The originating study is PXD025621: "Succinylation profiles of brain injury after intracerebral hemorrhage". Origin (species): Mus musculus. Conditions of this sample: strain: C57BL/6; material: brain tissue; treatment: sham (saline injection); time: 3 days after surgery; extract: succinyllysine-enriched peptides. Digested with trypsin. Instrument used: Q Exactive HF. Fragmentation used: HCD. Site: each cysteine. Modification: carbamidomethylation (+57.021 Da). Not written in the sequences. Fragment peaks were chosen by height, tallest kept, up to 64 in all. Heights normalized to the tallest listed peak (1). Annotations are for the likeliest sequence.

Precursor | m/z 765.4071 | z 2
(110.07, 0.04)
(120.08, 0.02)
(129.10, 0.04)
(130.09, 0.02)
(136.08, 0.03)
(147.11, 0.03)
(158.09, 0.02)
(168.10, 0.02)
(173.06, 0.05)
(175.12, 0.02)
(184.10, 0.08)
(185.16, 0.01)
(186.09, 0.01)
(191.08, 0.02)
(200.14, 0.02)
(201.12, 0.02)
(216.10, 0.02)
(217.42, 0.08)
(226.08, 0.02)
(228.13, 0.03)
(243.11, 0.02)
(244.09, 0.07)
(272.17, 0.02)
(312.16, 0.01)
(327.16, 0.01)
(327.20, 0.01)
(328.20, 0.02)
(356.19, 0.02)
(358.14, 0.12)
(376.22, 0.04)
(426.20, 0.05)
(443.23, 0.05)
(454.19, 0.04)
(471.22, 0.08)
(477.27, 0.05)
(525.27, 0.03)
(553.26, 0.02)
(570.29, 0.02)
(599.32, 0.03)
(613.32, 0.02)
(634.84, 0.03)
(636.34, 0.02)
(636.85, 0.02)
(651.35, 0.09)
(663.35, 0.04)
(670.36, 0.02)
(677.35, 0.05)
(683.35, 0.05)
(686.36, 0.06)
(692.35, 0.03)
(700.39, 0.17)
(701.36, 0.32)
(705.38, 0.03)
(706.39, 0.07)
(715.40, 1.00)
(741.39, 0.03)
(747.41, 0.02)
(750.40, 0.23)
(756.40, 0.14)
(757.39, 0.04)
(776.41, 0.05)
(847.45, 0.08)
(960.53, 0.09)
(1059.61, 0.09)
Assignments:
147.11 → y1 +K
376.22 → y3 +TQ
477.27 → y4 +T
705.38 → y5 +K[Succinyl]
776.41 → y6 +A
847.45 → y7 +A
960.53 → y8 +I
1059.61 → y9 +V
173.06 → b2 +DG
244.09 → b3 +A
358.14 → b4 +N
471.22 → b5 +I
570.29 → b6 +V
692.35 → b13++
129.10 → y1-H2O
130.09 → y1-NH3
226.08 → b3-H2O
454.19 → b5-NH3
553.26 → b6-NH3
683.35 → b13-H2O++
216.10 → a3
443.23 → a5
756.40 → p-H2O++
243.11 → int(GAN)
327.20 → int(NIV)
Matches: {"DGANIVIAAK[Succinyl]TTQK": 0.90}
PTMs: succinylation on K10
Elemental formula: C65H112N18O24
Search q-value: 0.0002
Residues the ladder does not order: D1-G2, T12-Q13